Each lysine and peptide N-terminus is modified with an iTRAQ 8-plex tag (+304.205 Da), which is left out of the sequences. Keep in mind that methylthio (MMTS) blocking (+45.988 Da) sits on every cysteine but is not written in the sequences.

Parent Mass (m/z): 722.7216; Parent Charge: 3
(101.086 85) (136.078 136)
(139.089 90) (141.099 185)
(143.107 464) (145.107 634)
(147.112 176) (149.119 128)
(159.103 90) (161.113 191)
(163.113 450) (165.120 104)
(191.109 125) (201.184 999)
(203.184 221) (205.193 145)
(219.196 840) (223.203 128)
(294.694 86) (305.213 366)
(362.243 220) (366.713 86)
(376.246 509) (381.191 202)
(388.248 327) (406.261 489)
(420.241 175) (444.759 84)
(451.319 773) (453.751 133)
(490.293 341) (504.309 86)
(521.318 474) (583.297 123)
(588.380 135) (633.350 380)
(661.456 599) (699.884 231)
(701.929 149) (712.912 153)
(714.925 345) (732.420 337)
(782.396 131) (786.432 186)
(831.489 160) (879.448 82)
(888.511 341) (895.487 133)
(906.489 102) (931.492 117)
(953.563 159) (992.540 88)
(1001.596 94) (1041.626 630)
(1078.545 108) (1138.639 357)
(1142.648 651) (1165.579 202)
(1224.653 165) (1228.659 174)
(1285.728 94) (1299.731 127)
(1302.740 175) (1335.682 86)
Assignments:
  451.319 y1+ +K
  588.380 y2+ +H
  294.694 y2++
  906.489 y6+
  453.751 y6++
  1078.545 y8+ +GD
  1165.579 y9+ +S
  583.297 y9++
  1335.682 y11+ +GI
  376.246 b1+ +A
  504.309 b3+ +GA
  633.350 b4+ +E
  732.420 b5+ +V
  831.489 b6+ +V
  888.511 b7+ +G
  1001.596 b8+ +I
  305.213 tag ion
Likeliest peptide: AGAEVVGISGDGSSSHK
Confidence: 0.99
Precursor mass error: -5.0 ppm
Intensity explained: 25%
Bond coverage: 11 of 16
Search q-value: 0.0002
From protein: Peroxiredoxin Q, chloroplastic (Lalb_Chr13g0299251, A0A6A4PJD3)
Position in protein: 159-175

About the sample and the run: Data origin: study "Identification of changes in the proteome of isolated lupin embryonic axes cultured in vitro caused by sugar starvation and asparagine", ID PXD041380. Species listed for the study: Lupinus albus and Lupinus mutabilis. Experimental condition: material: embryonic axes; time: 96 h in vitro culture; medium: Heller medium. Proteins were cut into peptides with trypsin. The instrument in this experiment was Q Exactive.